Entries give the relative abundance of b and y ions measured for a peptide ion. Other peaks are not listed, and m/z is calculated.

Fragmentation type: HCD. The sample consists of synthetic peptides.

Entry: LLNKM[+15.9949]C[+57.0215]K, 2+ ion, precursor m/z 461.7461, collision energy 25
147.113[11%] "y1" / 227.175[50%] "b2"
348.662[36%] "y5²⁺" / 405.204[63%] "y6²⁺"
582.274[13%] "y4" / 696.317[100%] "y5"
809.401[24%] "y6"

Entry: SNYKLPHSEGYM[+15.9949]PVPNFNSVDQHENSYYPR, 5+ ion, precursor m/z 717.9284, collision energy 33
175.119[25%] "y1" / 202.082[28%] "b2"
272.172[36%] "y2" / 365.146[11%] "b3"
435.235[15%] "y3" / 475.215[19%] "b12³⁺"
557.270[40%] "b10²⁺" / 597.270[5%] "y9²⁺"
598.298[6%] "y4" / 606.325[12%] "b5"
638.801[100%] "b11²⁺" / 654.784[7%] "y10²⁺"
656.294[11%] "y16³⁺" / 685.330[16%] "y5"
704.318[6%] "y11²⁺" / 712.319[99%] "b12²⁺"
747.834[10%] "y12²⁺" / 799.373[19%] "y6"
810.380[8%] "b14²⁺" / 840.436[7%] "b7"
878.390[12%] "y14²⁺" / 928.416[19%] "y7"
983.938[47%] "y16²⁺" / 1065.475[12%] "y8"
1193.533[14%] "y9" / 1308.560[11%] "y10"

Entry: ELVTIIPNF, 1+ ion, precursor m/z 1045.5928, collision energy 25
243.134[6%] "b2" / 280.129[4%] "y2"
342.202[9%] "b3" / 377.182[89%] "y3"
443.250[23%] "b4" / 490.266[38%] "y4"
556.334[100%] "b5" / 603.350[1%] "y5"
669.418[53%] "b6" / 704.398[2%] "y6"
766.471[1%] "b7" / 803.466[1%] "y7"
880.514[1%] "b8"

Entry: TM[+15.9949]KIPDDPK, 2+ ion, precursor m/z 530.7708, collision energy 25
147.113[2%] "y1" / 244.166[100%] "y2"
249.090[8%] "b2" / 359.193[2%] "y3"
377.185[8%] "b3" / 406.729[2%] "y7²⁺"
474.219[1%] "y4" / 480.247[2%] "y8²⁺"
490.269[28%] "b4" / 571.272[20%] "y5"
587.322[1%] "b5" / 684.356[7%] "y6"
702.349[3%] "b6" / 812.451[13%] "y7"
817.376[60%] "b7" / 914.429[1%] "b8"

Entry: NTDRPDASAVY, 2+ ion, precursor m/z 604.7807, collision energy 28
182.081[30%] "y1" / 216.098[2%] "b2"
281.150[14%] "y2" / 352.187[1%] "y3"
385.675[2%] "b7²⁺" / 429.191[9%] "b8²⁺"
464.710[13%] "b9²⁺" / 487.226[2%] "b4"
497.235[1%] "y9²⁺" / 514.244[5%] "b10²⁺"
699.306[4%] "b6" / 770.343[4%] "b7"
857.375[11%] "b8" / 878.437[1%] "y8"
928.412[100%] "b9" / 993.464[2%] "y9"
1027.480[35%] "b10"

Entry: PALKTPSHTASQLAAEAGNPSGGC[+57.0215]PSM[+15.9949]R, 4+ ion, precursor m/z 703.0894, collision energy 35
169.097[84%] "b2" / 175.119[44%] "y1"
282.181[43%] "b3" / 410.276[16%] "b4"
482.702[84%] "y9²⁺" / 502.780[17%] "b10²⁺"
506.239[71%] "y4" / 511.324[14%] "b5"
546.296[18%] "b11²⁺" / 610.325[86%] "b12²⁺"
666.270[11%] "y5" / 666.867[100%] "b13²⁺"
702.386[79%] "b14²⁺" / 723.291[18%] "y6"
737.904[50%] "b15²⁺" / 780.313[58%] "y7"
802.426[48%] "b16²⁺" / 866.455[19%] "b18²⁺"
867.345[45%] "y8" / 964.398[54%] "y9"

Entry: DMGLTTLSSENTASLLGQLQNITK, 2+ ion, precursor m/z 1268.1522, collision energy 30
247.075[8%] "b2" / 248.160[37%] "y2"
304.096[43%] "b3" / 417.180[23%] "b4"
475.287[31%] "y4" / 518.228[11%] "b5"
603.346[27%] "y5" / 619.276[9%] "b6"
716.430[35%] "y6" / 732.360[11%] "b7"
844.489[7%] "y7" / 901.510[100%] "y8"
1014.594[41%] "y9" / 1127.678[29%] "y10"
1214.710[49%] "y11" / 1285.747[27%] "y12"
1386.795[11%] "y13" / 1500.838[31%] "y14"
1803.945[12%] "y17"

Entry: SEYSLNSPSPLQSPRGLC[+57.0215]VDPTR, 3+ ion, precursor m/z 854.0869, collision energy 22
175.119[3%] "y1" / 217.082[7%] "b2"
373.219[8%] "y3" / 380.145[11%] "b3"
467.177[8%] "b4" / 580.261[7%] "b5"
629.322[11%] "y11²⁺" / 694.304[7%] "b6"
781.336[15%] "b7" / 798.420[9%] "y14²⁺"
822.405[10%] "b15²⁺" / 890.462[100%] "y16²⁺"
933.978[42%] "y17²⁺" / 991.000[47%] "y18²⁺"
1037.007[5%] "b19²⁺" / 1047.542[14%] "y19²⁺"
1091.058[16%] "y20²⁺" / 1175.558[6%] "b11"

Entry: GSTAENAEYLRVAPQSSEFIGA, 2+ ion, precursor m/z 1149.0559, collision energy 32
147.076[2%] "y2" / 246.108[1%] "b3"
260.160[7%] "y3" / 317.146[6%] "b4"
407.229[4%] "y4" / 446.188[4%] "b5"
536.271[3%] "y5" / 560.231[2%] "b6"
631.268[9%] "b7" / 646.318[2%] "b12²⁺"
710.336[1%] "y7" / 760.311[3%] "b8"
794.392[4%] "b15²⁺" / 837.908[4%] "b16²⁺"
838.394[2%] "y8" / 923.374[1%] "b9"
935.447[30%] "y9" / 945.945[8%] "b18²⁺"
1006.484[4%] "y10" / 1019.479[9%] "b19²⁺"
1036.458[2%] "b10" / 1192.559[20%] "b11"
1261.654[14%] "y12" / 1291.628[21%] "b12"
1362.665[100%] "b13" / 1374.738[8%] "y13"
1537.801[7%] "y14" / 1587.776[5%] "b15"
1666.844[4%] "y15" / 1737.881[1%] "y16"
1890.883[3%] "b18"

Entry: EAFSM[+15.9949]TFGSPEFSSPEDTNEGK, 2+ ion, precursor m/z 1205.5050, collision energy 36
147.113[3%] "y1" / 201.087[17%] "b2"
204.134[15%] "y2" / 333.177[7%] "y3"
348.155[10%] "b3" / 435.187[7%] "b4"
447.220[18%] "y4" / 548.267[32%] "y5"
582.223[2%] "b5" / 663.294[29%] "y6"
683.271[3%] "b6" / 792.337[3%] "y7"
889.390[100%] "y8" / 976.422[34%] "y9"
1063.454[23%] "y10" / 1210.522[13%] "y11"
1436.618[32%] "y13" / 1523.650[3%] "y14"
1580.671[7%] "y15"

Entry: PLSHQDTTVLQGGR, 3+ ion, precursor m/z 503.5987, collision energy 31
175.119[6%] "y1" / 209.114[2%] "y4²⁺"
211.144[4%] "b2" / 218.121[1%] "b4²⁺"
232.140[2%] "y2" / 265.656[6%] "y5²⁺"
282.150[4%] "b5²⁺" / 289.162[35%] "y3"
298.176[1%] "b3" / 339.664[19%] "b6²⁺"
390.188[11%] "b7²⁺" / 417.220[73%] "y4"
435.235[6%] "b4" / 440.712[10%] "b8²⁺"
490.246[2%] "b9²⁺" / 530.305[100%] "y5"
563.294[5%] "b5" / 606.310[4%] "y11²⁺"
629.373[29%] "y6" / 649.826[4%] "y12²⁺"
678.321[8%] "b6" / 706.368[3%] "y13²⁺"
730.421[14%] "y7" / 779.368[7%] "b7"
831.468[6%] "y8" / 880.416[18%] "b8"
946.495[6%] "y9" / 979.484[11%] "b9"
1074.554[4%] "y10" / 1092.568[2%] "b10"

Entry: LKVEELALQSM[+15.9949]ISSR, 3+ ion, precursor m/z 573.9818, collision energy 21
175.119[5%] "y1" / 242.186[9%] "b2"
262.151[11%] "y2" / 305.155[3%] "y5²⁺"
348.671[32%] "y6²⁺" / 349.183[41%] "y3"
392.234[17%] "b7²⁺" / 412.700[29%] "y7²⁺"
448.776[24%] "b8²⁺" / 462.267[33%] "y4"
469.242[33%] "y8²⁺" / 470.297[6%] "b4"
504.761[8%] "y9²⁺" / 512.805[24%] "b9²⁺"
556.322[19%] "b10²⁺" / 561.303[6%] "y10²⁺"
599.340[6%] "b5" / 609.302[19%] "y5"
625.824[4%] "y11²⁺" / 629.839[13%] "b11²⁺"
696.334[100%] "y6" / 712.424[20%] "b6"
729.897[4%] "b13²⁺" / 739.880[8%] "y13²⁺"
783.461[80%] "b7" / 824.393[41%] "y7"
896.545[33%] "b8" / 937.477[8%] "y8"
1024.604[13%] "b9" / 1258.671[4%] "b11"

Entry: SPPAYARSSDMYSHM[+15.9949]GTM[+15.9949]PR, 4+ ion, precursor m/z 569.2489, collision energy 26
185.092[12%] "b2" / 272.172[3%] "y2"
282.145[1%] "b3" / 362.659[1%] "y6²⁺"
431.189[2%] "y7²⁺" / 474.705[1%] "y8²⁺"
516.245[1%] "b5" / 577.276[2%] "y5"
586.917[1%] "y15³⁺" / 621.757[3%] "y10²⁺"
641.271[3%] "y16³⁺" / 664.950[6%] "y17³⁺"
697.301[100%] "y18³⁺" / 724.312[2%] "y6"
729.652[1%] "y19³⁺" / 996.922[1%] "y17²⁺"